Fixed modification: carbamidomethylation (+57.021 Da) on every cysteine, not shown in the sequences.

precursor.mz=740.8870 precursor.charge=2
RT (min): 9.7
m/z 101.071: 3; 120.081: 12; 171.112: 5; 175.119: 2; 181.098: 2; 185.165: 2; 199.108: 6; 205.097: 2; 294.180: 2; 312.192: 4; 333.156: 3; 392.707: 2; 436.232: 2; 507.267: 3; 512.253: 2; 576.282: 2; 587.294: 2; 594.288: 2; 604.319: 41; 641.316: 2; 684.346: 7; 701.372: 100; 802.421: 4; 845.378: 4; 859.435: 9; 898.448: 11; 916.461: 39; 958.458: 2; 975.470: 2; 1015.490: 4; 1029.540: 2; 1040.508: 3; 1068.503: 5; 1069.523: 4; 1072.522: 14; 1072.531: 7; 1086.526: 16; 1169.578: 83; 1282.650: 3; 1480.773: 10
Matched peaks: 175.119 = y1 +R; 975.470 = y9; 1072.531 = y10 +P; 1169.578 = y11 +P; 1282.650 = y12 +L; 199.108 = b2 +TP; 312.192 = b3 +L; 958.458 = y9-NH3; 576.282 = y11-H2O^2; 181.098 = b2-H2O; 294.180 = b3-H2O; 171.112 = a2
Peptide: TPLPPGEDVIASER (confidence 90%)
Formula: C64H105N17O23; Backbone bonds with an ion: 5 of 13; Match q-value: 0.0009; Observed mass: 1479.759 Da

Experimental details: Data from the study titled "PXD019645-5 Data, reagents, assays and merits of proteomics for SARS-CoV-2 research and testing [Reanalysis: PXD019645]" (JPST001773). Digest: trypsin. MS instrument: Orbitrap Fusion Lumos.